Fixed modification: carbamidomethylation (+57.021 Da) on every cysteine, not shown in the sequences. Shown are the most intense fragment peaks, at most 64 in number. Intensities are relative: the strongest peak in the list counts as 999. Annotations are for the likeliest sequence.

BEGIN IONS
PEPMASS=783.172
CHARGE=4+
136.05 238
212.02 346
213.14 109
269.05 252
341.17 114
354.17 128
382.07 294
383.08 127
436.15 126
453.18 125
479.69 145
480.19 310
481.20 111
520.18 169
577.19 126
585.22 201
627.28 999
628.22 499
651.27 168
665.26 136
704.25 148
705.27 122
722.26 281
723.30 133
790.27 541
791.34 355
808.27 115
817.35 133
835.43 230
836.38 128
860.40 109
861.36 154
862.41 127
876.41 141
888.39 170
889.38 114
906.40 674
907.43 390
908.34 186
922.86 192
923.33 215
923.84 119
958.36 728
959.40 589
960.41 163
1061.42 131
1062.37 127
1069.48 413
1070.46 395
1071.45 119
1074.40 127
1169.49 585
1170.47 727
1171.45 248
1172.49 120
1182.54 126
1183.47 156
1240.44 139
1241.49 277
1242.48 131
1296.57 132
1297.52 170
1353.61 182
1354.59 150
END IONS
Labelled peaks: {"627.28": "y5", "790.27": "y6", "861.36": "y7", "958.36": "y8", "480.19": "y8²⁺", "1169.49": "y10", "585.22": "y10²⁺", "1240.44": "y11", "1353.61": "y12", "651.27": "b6", "722.26": "b7", "835.43": "b8", "906.40": "b9", "1069.48": "b10", "1182.54": "b11", "1170.47": "b23²⁺", "520.18": "b5-H2O", "704.25": "b7-H2O", "817.35": "b8-H2O", "888.39": "b9-H2O", "1296.57": "b12 or y24²⁺", "136.05": "imm Y", "628.22": "y5+i", "723.30": "b7+i", "791.34": "y6+i", "836.38": "b8+i", "889.38": "b9-H2O+i", "907.43": "b9+i", "1354.59": "y12+i"}
Potential peptides:
1. EGLTHLALAYINPGNLVLAPNPAYPAHFR (prob. 99%)
Theoretical neutral mass: 3128.6560 Da; Backbone bonds with an ion: 13 of 28; Protein: Aminotransferase (Tery_1023, Q117C5); Protein positions: 106-134; Organism: Trichodesmium erythraeum; Order not fixed by the main ion series: E1-L6, N12-V17, P20-N21, P25-R29

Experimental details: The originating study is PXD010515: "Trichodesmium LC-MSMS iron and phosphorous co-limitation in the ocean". Origin (species): Trichodesmium erythraeum IMS101. Recorded for this sample: strain: IMS101. For digestion, trypsin was used. Data acquired on Orbitrap Fusion. Expect fragment mass errors of up to 0.5 m/z.